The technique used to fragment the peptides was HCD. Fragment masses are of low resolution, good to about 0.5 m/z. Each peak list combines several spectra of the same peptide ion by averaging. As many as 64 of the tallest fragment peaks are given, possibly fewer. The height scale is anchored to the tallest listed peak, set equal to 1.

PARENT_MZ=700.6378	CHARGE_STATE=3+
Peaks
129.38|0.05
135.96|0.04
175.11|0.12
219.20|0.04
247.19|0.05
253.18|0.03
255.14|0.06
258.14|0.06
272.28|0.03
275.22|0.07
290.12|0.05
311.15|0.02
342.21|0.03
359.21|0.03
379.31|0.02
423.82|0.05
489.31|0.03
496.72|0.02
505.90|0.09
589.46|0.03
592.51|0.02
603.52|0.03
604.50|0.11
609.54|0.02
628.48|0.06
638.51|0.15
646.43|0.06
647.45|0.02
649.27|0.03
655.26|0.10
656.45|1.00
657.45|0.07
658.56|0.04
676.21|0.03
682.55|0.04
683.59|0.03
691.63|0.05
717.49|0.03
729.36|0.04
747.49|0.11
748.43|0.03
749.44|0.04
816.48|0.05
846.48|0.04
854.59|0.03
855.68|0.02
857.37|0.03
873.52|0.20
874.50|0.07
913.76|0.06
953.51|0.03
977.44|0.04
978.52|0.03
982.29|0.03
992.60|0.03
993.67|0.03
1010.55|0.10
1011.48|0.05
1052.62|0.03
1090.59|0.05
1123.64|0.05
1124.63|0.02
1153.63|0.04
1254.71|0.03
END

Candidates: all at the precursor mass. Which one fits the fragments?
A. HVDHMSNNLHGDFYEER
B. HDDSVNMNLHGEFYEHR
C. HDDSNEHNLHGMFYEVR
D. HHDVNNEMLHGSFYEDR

It is D, HHDVNNEMLHGSFYEDR.

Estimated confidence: 99%
Interpreted peaks:
175.11,y1
247.19,a2
272.28,y2-H2O
275.22,b2
359.21,b6++
423.82,b7++
505.90,y8++
604.50,b15+++
655.26,y16+++
717.49,b6
729.36,y5
749.44,y12++
816.48,y6
846.48,b7
873.52,y7
874.50,y7 M+1
977.44,b8
978.52,b8 M+1
1010.55,y8
1011.48,y8 M+1
1090.59,b9
1123.64,y9
1124.63,y9 M+1
1254.71,y10